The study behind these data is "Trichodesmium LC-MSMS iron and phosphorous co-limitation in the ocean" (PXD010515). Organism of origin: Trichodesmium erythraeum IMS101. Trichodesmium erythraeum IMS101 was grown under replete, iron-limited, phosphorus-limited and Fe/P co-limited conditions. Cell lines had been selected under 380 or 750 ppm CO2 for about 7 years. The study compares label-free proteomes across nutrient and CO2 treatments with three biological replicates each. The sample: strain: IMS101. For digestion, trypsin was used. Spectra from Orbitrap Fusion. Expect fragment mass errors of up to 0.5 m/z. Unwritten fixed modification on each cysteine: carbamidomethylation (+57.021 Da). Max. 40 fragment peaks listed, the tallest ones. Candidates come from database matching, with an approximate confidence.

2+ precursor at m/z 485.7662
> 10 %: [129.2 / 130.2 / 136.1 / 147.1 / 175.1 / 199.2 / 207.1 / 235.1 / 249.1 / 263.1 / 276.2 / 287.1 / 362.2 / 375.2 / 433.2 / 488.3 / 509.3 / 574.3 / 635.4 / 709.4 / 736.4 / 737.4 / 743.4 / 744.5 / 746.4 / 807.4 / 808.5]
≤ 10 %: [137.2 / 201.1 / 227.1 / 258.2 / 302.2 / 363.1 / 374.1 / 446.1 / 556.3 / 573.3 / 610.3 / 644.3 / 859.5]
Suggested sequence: YATFLVEK
Chance of being right: 99%
Modified residues: none; Theoretical neutral mass: 969.5171 Da; Precursor mass error: +0.7 ppm; From protein: DNA mismatch repair protein MutS (mutS, Q10YG4); Species: Trichodesmium erythraeum; Neutral mass: 969.518 Da; Order not fixed by the main ion series: none
Matched peaks: y1-H2O+ 129.2 | y1+ 147.1 | a2+ 207.1 | b2+ 235.1 | y2+ 276.2 | y3+ 375.2 | y4+ 488.3 | y5+ 635.4 | y6+ 736.4 | y7+ 807.4 | y7+ M+1 808.5